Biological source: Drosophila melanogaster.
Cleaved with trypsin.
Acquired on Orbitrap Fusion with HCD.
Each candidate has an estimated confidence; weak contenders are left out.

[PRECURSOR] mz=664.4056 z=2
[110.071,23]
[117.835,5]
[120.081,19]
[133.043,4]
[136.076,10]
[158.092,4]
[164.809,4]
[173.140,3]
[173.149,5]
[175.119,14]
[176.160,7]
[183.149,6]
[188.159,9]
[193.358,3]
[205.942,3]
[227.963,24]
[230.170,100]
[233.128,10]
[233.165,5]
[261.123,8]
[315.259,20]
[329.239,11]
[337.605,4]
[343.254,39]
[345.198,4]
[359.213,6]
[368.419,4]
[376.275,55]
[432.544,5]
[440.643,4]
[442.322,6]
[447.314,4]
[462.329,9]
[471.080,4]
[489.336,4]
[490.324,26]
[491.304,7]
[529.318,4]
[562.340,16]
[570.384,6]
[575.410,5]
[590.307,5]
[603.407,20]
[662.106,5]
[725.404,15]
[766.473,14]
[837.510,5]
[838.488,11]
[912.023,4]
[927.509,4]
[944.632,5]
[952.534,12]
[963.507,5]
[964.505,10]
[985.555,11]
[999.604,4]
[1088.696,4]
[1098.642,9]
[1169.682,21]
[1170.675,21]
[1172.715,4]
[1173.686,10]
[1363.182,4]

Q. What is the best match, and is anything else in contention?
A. (+229.16)-LFLYADK(+229.16) [99%]

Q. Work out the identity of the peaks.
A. 120.08 immonium F, 136.08 immonium Y, 230.17 cleaved tag, 315.26 a1, 343.25 b1, 376.28 y1, 462.33 a2, 490.32 b2, 491.30 y2, 562.34 y3, 575.41 a3, 603.41 b3, 725.40 y4, 766.47 b4, 837.51 b5, 838.49 y5, 952.53 b6, 985.56 y6

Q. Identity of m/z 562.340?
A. That's y3 at m/z 562.340, in other words the last 3 residues (ADK), charge 1+.

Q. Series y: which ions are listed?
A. y1, y2, y3, y4, y5 and y6.

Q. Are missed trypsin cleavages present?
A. Count: 0.